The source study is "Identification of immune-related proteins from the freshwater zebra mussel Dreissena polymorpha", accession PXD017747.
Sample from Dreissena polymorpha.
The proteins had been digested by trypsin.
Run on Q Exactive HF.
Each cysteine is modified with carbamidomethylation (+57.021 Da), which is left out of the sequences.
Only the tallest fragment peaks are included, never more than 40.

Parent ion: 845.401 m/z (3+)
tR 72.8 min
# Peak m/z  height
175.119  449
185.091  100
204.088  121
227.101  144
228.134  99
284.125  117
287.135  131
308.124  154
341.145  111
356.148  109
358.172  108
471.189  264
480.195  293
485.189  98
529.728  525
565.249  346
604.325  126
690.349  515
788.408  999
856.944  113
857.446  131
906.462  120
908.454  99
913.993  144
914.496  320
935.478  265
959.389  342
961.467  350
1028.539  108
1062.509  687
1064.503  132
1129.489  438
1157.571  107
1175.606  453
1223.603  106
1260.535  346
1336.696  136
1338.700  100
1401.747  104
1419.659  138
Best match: NGDRDDATNVAMVITDGVSNINSR
Chance of being right: 90%
Molecular formula: C100H168N34O41S; Calculated monoisotopic mass: 2533.1827 Da; Intensity explained: 68%; Bonds covered: 9 of 23; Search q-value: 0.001; Order not fixed by the main ion series: N1-N9, D16-V18, S19-S23
Explained peaks: 175.119 [y1], 228.134 [internal NI], 287.135 [internal ATN], 358.172 [internal GVSN], 471.189 [b9-H2O++], 480.195 [b9++], 529.728 [b10++], 565.249 [b11++], 690.349 [y6], 788.408 [y15++], 959.389 [b9], 961.467 [y9], 1062.509 [y10], 1129.489 [b11], 1157.571 [y11-H2O], 1175.606 [y11], 1260.535 [b12]